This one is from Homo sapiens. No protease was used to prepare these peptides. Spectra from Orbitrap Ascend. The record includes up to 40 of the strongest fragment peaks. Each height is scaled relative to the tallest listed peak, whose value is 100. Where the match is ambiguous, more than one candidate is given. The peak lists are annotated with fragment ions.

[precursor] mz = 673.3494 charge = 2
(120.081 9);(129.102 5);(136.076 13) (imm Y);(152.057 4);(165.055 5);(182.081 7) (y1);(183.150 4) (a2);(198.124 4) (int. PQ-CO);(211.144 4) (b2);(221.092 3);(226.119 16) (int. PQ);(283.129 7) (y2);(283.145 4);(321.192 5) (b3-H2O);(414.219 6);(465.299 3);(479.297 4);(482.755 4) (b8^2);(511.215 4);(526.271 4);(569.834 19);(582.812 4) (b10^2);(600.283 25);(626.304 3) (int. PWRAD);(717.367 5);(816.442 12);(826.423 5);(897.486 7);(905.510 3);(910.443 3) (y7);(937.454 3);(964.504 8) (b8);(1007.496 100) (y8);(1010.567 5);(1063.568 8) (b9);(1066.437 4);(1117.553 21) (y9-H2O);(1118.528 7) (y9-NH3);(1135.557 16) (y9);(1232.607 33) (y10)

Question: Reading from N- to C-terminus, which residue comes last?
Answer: Tyrosine, symbol Y.

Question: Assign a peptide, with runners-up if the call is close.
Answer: LPQPWRADVTY
Estimated confidence: 99%